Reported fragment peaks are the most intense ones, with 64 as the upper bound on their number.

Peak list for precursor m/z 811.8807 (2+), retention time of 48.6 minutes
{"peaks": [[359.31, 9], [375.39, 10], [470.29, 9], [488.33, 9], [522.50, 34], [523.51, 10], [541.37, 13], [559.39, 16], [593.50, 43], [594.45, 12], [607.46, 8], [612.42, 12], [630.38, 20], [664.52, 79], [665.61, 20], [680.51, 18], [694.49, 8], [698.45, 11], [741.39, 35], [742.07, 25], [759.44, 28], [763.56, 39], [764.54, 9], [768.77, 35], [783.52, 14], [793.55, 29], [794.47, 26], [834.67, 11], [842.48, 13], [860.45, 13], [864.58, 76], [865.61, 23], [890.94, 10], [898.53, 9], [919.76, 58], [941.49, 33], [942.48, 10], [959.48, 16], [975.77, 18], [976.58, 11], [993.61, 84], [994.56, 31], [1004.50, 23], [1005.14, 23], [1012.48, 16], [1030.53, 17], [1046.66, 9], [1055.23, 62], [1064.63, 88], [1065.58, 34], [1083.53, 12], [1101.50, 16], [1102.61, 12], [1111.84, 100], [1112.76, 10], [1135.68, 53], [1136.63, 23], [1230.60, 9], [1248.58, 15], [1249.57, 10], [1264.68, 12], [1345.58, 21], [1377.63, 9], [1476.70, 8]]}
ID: AGDDEAAETVAAFEVK (99%)
Molecular formula: C69H107N17O28; Intensity explained: 66%; From protein: C2 NT-type domain-containing protein (CHLRE_09g392655v5, A0A2K3DEA8); Position in protein: 2011-2026; Taxon: Chlamydomonas reinhardtii; Precursor neutral mass: 1621.747 Da
Fragment matches:
1064.63,y10
993.61,y9
664.52,y6
864.58,y8
1135.68,y11
593.50,y5
763.56,y7
741.39,b8-H2O
522.50,y4
1065.58,y10 isotope
941.49,b10-H2O
994.56,y9 isotope
759.44,b8
865.61,y8 isotope
1136.63,y11 isotope
630.38,b7
665.61,y6 isotope
1030.53,b11
559.39,b6
959.48,b10
1012.48,b11-H2O
1101.50,b12
1248.58,b13
860.45,b9
842.48,b9-H2O
541.37,b6-H2O
1102.61,b12 isotope
1083.53,b12-H2O
612.42,b7-H2O
594.45,y5 isotope
1264.68,y12
523.51,y4 isotope
375.39,y3
942.48,b10-H2O isotope
1249.57,b13 isotope
1377.63,b14
488.33,b5
1230.60,b13-H2O
359.31,b4
764.54,y7 isotope
470.29,b5-H2O
1046.66,y10-H2O
1476.70,b15

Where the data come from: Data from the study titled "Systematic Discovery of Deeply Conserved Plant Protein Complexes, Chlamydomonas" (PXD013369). Source species: Chlamydomonas reinhardtii. Sample conditions: run type: fraction series; material: whole cells; fraction: 50. Peptides were produced with trypsin as the protease. Ion dissociation was performed by CID. Fragment masses are of low resolution, good to about 0.5 m/z.